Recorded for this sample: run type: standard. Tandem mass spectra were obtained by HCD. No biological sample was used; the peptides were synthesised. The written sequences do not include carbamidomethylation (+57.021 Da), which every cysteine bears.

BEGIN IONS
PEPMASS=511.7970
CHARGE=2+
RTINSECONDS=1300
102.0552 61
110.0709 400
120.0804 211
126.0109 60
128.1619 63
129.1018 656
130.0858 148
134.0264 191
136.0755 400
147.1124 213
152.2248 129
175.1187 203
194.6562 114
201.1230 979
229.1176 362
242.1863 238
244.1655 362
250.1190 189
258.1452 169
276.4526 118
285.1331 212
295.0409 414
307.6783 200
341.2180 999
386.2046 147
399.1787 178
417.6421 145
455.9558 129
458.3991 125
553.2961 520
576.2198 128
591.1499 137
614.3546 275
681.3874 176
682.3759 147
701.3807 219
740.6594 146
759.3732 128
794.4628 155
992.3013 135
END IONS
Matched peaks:
129.1018 → y1-H2O
130.0858 → y1-NH3
147.1124 → y1
201.1230 → a2
229.1176 → b2
242.1863 → int IK
244.1655 → y2
341.2180 → y3
553.2961 → y5
681.3874 → y6
682.3759 → b6
Candidate: DIIKPDPPK
Confidence: 99%
Molecular formula: C47H79N11O14; Precursor error: -1.3 ppm; Intensity explained: 48%; Neutral mass: 1021.579 Da; Order taken from the database: D1-I2, P5-D6